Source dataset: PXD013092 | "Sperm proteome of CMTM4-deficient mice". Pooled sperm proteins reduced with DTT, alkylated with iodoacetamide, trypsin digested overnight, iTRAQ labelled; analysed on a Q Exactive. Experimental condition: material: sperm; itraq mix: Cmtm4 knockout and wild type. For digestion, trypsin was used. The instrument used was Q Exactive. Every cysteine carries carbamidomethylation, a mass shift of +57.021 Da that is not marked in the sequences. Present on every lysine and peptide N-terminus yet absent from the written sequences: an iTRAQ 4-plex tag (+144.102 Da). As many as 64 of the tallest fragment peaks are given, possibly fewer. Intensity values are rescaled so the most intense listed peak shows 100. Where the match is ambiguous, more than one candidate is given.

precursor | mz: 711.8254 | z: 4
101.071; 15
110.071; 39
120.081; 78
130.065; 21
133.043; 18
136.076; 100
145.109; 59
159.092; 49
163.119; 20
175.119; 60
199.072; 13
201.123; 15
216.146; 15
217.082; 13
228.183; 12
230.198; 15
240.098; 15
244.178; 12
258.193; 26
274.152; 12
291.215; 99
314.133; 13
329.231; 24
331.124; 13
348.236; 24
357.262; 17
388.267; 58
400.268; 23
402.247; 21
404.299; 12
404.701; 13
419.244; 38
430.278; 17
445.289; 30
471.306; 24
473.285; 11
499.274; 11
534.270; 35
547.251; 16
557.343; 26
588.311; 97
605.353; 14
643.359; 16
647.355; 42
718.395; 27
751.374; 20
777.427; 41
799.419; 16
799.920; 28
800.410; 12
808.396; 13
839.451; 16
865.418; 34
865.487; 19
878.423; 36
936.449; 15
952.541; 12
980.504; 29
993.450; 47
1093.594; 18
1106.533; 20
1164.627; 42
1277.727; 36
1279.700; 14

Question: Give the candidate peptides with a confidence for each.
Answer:
1. VGTADYGGASEQSDQQLDCALDLMR (confidence 99%)

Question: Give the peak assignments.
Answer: {"175.119": "y1", "419.244": "y3", "534.270": "y4", "647.355": "y5", "718.395": "y6", "878.423": "y7", "993.450": "y8", "1106.533": "y9", "244.178": "b1", "402.247": "b3", "473.285": "b4", "588.311": "b5", "751.374": "b6", "808.396": "b7", "865.418": "b8", "936.449": "b9", "445.289": "a4", "331.124": "int QSD", "101.071": "immonium Q", "133.043": "immonium C(cam)", "136.076": "immonium Y", "145.109": "tag ion"}

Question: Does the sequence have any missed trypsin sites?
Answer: No missed cleavages.